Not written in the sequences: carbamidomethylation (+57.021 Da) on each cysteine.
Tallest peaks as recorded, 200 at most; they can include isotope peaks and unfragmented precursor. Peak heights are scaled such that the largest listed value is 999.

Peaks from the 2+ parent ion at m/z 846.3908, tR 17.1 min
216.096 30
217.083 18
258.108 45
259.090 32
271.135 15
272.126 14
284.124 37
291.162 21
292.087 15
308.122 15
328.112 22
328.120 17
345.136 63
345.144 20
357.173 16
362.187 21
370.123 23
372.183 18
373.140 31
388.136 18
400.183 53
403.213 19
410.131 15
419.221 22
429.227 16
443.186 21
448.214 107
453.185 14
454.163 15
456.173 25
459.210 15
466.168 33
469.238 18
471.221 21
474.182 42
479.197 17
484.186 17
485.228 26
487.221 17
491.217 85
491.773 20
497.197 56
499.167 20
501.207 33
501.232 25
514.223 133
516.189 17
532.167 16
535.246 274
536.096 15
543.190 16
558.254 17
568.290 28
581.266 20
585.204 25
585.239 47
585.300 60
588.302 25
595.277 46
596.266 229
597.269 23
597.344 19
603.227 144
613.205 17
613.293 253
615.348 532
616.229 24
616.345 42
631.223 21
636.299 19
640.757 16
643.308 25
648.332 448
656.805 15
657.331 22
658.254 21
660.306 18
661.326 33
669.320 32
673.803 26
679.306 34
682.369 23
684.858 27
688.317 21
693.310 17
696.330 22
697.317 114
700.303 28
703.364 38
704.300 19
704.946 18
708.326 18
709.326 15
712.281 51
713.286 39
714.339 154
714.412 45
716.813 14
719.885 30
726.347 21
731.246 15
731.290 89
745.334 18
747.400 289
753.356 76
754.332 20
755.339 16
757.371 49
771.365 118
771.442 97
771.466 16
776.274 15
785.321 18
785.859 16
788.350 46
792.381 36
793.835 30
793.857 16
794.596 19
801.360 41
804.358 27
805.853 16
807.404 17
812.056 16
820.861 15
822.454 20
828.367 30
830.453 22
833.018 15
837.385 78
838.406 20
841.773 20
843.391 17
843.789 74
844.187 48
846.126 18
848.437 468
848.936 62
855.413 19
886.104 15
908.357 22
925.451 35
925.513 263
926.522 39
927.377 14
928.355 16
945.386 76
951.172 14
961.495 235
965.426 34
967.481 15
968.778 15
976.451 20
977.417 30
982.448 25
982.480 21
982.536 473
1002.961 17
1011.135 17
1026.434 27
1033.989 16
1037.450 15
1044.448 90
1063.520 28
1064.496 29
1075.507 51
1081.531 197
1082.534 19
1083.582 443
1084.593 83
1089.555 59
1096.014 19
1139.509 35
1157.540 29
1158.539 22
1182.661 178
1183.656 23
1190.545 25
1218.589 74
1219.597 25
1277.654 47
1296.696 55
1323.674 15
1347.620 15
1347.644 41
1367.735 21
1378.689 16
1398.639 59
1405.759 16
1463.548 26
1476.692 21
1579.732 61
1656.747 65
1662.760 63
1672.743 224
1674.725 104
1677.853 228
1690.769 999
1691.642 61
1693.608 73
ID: SQEEEQDVVLSSEGR
Assignment confidence: almost certain
Other contenders: none
PTMs: none | Mass error: +1.5 ppm | Explained intensity: 21% | From protein: G patch domain-containing protein 8 (Gpatch8, A2A6A1) | Location: 610-624 | Taxon: Mus musculus | Measured neutral mass: 1690.767 Da | Residues the ladder does not order: S1-Q2, D7-V8, S12-R15
Identified fragments: 216.10 is b2 | 328.11 is b3-NH3 | 345.14 is b3 | 370.12 is int EEE-H2O | 388.14 is int EEE | 448.21 is y4 | 456.17 is b4-H2O | 474.18 is b4 | 535.25 is y5 | 585.20 is b5-H2O | 603.23 is b5 | 648.33 is y6 | 731.29 is b6 | 747.40 is y7 | 793.86 is y14-H2O++ | 837.39 is precursor-H2O++ | 927.38 is b8-H2O | 928.36 is b8-NH3 | 945.39 is b8 | 961.50 is y9 | 1026.43 is b9-H2O | 1044.45 is b9 | 1089.56 is y10 | 1139.51 is b10-H2O | 1157.54 is b10 | 1158.54 is b10 M+1 | 1218.59 is y11 | 1219.60 is y11 M+1 | 1347.64 is y12 | 1476.69 is y13

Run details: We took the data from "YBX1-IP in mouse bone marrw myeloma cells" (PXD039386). The material is from Mus musculus. The peptides come from proteins digested with trypsin. Fragmentation by CID; spectra measured on Q Exactive HF.